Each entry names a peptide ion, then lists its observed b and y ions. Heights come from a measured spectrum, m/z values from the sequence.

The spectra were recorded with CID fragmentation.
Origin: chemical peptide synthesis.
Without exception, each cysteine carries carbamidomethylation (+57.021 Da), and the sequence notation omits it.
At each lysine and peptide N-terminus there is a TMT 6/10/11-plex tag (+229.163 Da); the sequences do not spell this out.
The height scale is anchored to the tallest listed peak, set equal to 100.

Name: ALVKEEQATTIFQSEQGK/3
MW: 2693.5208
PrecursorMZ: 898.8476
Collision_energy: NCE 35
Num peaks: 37
301.2073 4 b1
376.2757 12 y1
414.2914 6 b2
433.2972 31 y2
435.8125 4 b4(2+)
500.3338 13 b5(2+)
561.3558 37 y3
690.3984 34 y4
714.9268 40 b9(2+)
719.8906 3 y11(2+)
777.4304 88 y5
821.9926 64 b11(2+)
848.4412 3 y13(2+)
870.6177 12 b4
905.4890 24 y6
959.5562 55 b13(2+)
999.6603 4 b5
1003.0721 16 b14(2+)
1052.5574 100 y7
1067.5934 24 b15(2+)
1128.7029 6 b6
1131.6227 21 b16(2+)
1141.1256 9 y16(2+)
1160.1334 13 b17(2+)
1165.6415 25 y8
1197.6677 6 y17(2+)
1256.7615 6 b7
1266.6891 18 y9
1327.7986 7 b8
1367.7368 13 y10
1428.8462 6 b9
1438.7739 7 y11
1529.8939 3 b10
1566.8325 6 y12
1642.9780 9 b11
1695.8751 3 y13
1790.0464 4 b12

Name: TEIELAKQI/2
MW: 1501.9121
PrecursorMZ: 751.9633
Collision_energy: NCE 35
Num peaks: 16
331.2179 11 b1
344.7314 5 y4(2+)
460.2605 42 b2
573.3445 22 b3
617.4184 25 y3
622.3867 100 b7(2+)
686.4160 66 b8(2+)
688.4555 45 y4
702.3871 47 b4
801.5396 35 y5
815.4712 28 b5
886.5083 28 b6
930.5822 34 y6
1043.6663 31 y7
1172.7089 16 y8
1243.7662 2 b7

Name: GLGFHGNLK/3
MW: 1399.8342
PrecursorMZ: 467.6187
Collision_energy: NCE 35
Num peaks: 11
371.2159 65 b5(2+)
376.2757 41 y1
400.2757 75 b2
456.7481 22 b7(2+)
457.2972 40 b3
489.3598 27 y2
513.2901 15 b8(2+)
603.4027 33 y3
604.3656 100 b4
660.4242 72 y4
741.4245 4 b5

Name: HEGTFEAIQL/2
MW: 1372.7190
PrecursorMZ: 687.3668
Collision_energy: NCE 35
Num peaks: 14
260.1605 7 y2
367.2291 1 b1
373.2445 2 y3
401.2083 1 b5(2+)
465.7296 9 b6(2+)
496.2717 1 b2
501.2481 52 b7(2+)
557.7902 43 b8(2+)
621.8195 100 b9(2+)
654.3409 2 b4
801.4092 3 b5
930.4518 7 b6
1001.4890 12 b7
1114.5730 37 b8

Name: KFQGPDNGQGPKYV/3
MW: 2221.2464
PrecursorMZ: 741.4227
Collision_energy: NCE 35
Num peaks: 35
281.1496 1 y2
294.2177 4 b1(2+)
367.7519 5 b2(2+)
368.2338 2 y4(2+)
396.7445 1 y5(2+)
431.7812 17 b3(2+)
460.7738 13 y6(2+)
508.8183 5 b5(2+)
546.3060 1 y8(2+)
566.3318 100 b6(2+)
587.4281 15 b1
623.3532 22 b7(2+)
638.4075 12 y3
652.3458 24 y10(2+)
680.8566 5 y11(2+)
715.8932 44 b9(2+)
734.4965 3 b2
744.8859 2 y12(2+)
792.4817 50 y5
862.5551 13 b3
919.5765 7 b4
920.5403 8 y6
971.5593 1 b12(2+)
977.5618 17 y7
1016.6293 6 b5
1091.6046 38 y8
1131.6562 6 b6
1206.6316 2 y9
1245.6992 3 b7
1302.7207 3 b8
1303.6843 3 y10
1360.7058 4 y11
1430.7792 1 b9
1488.7644 1 y12
1635.8329 1 y13

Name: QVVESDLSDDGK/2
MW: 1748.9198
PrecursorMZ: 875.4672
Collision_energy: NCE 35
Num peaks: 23
358.2288 33 b1
376.2757 4 y1
432.2372 5 y6(2+)
433.2972 100 y2
457.2972 34 b2
548.3242 40 y3
556.3656 27 b3
663.3511 8 y4
685.4082 39 b4
750.3831 18 y5
772.4402 10 b5
863.4672 30 y6
887.4672 63 b6
978.4941 12 y7
1000.5513 16 b7
1065.5261 35 y8
1087.5833 7 b8
1194.5687 24 y9
1202.6102 38 b9
1293.6372 28 y10
1317.6372 73 b10
1374.6586 4 b11
1392.7056 22 y11

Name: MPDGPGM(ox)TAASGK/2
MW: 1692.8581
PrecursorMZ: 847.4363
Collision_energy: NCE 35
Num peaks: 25
361.2107 23 b1
376.2757 2 y1
433.2972 6 y2
520.3292 9 y3
532.7840 1 y9(2+)
561.2947 3 y10(2+)
573.2904 100 b3
591.3663 7 y4
630.3119 5 b4
662.4034 5 y5
667.3346 36 y12(2+)
727.3646 2 b5
763.4511 6 y6
784.3861 2 b6
910.4865 1 y7
931.4215 1 b7
967.5080 2 y8
1032.4691 1 b8
1064.5608 3 y9
1103.5062 4 b9
1121.5823 62 y10
1174.5435 2 b10
1261.5754 2 b11
1318.5969 3 b12
1333.6620 18 y12

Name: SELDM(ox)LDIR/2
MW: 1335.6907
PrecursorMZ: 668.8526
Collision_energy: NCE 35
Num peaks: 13
288.2030 100 y2
317.2022 1 b1
446.2448 7 b2
559.3289 5 b3
663.3494 2 y5
674.3558 22 b4
778.3763 1 y6
821.3912 2 b5
891.4604 4 y7
934.4753 2 b6
1020.5031 1 y8
1049.5022 81 b7
1162.5863 2 b8

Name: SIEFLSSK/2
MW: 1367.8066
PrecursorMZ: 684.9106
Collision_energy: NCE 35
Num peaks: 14
317.2022 28 b1
376.2757 28 y1
430.2863 26 b2
463.3078 46 y2
550.3398 85 y3
559.3289 84 b3
663.4238 100 y4
706.3973 55 b4
810.4922 82 y5
819.4814 60 b5
906.5134 38 b6
939.5349 52 y6
993.5454 14 b7
1052.6189 35 y7

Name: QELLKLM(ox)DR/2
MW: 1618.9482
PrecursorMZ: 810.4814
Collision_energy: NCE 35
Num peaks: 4
487.2714 25 b2
631.8706 50 y8(2+)
723.4255 75 b8(2+)
1445.8438 100 b8